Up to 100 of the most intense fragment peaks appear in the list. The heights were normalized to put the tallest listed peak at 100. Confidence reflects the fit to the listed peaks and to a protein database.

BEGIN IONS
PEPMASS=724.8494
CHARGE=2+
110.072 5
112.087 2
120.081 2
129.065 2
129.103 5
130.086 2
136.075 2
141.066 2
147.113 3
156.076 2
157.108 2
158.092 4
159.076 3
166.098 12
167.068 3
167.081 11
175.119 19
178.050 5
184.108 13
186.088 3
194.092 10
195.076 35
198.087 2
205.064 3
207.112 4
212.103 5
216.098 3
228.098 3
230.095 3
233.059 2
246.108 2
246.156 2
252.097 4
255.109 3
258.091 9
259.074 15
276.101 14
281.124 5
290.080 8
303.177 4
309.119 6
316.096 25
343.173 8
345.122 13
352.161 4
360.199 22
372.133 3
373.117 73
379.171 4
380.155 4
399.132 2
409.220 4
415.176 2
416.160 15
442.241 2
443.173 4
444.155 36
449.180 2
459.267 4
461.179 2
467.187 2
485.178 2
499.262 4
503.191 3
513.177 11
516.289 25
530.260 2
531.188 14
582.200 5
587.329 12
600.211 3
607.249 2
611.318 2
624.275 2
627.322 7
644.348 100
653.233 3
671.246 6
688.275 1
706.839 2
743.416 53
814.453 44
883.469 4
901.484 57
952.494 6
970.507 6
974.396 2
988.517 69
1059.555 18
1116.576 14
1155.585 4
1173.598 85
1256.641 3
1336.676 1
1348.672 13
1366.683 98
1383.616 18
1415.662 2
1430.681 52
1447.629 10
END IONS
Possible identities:
- QM(ox)GGASSAVGAGVGGAR | 0.99
Mods: oxidation on M2; Theoretical neutral mass: 1447.6838 Da; Precursor mass error: +0.3 ppm; Bond coverage: 15 of 16; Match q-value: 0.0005; Neutral mass: 1447.684 Da; Order taken from the database: Q1-M2
Fragment matches: 175.119 = y1, 246.156 = y2, 303.177 = y3, 360.199 = y4, 459.267 = y5, 516.289 = y6, 587.329 = y7, 644.348 = y8, 743.416 = y9, 814.453 = y10, 901.484 = y11, 988.517 = y12, 1059.555 = y13, 1116.576 = y14, 1173.598 = y15, 276.101 = b2, 461.179 = b5, 157.108 = y1-H2O, 158.092 = y1-NH3, 343.173 = y4-NH3, 442.241 = y5-NH3, 499.262 = y6-NH3, 627.322 = y8-NH3, 883.469 = y11-H2O, 970.507 = y12-H2O, 1155.585 = y15-H2O, 1256.641 = y16-CH4SO, 212.103 = b2-CH4SO, 258.091 = b2-H2O, 259.074 = b2-NH3, 316.096 = b3-NH3, 372.133 = b4-H2O, 373.117 = b4-NH3, 443.173 = b5-H2O, 444.155 = b5-NH3, 531.188 = b6-NH3, 688.275 = b8-H2O, 129.065 = internal GA, 141.066 = internal AS-H2O, 159.076 = internal AS, 186.088 = internal GGA, 198.087 = internal GAS-H2O, 205.064 = internal M(ox)G, 216.098 = internal GAS, 228.098 = internal ASS-H2O, 246.108 = internal ASS, 112.087 = Imm-R-NH3

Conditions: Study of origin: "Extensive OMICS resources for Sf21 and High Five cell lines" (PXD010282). Species in the dataset: Spodoptera frugiperda and Trichoplusia ni. Experimental condition: strain: Sf21; material: cells; extract: tryptic peptides, high pH reversed-phase prefractionated; method: MaxQuant Andromeda peak list, HCD FTMS. The proteins were cleaved with trypsin. Fragment m/z values are singly charged equivalents where a charge could be assigned, and as recorded otherwise.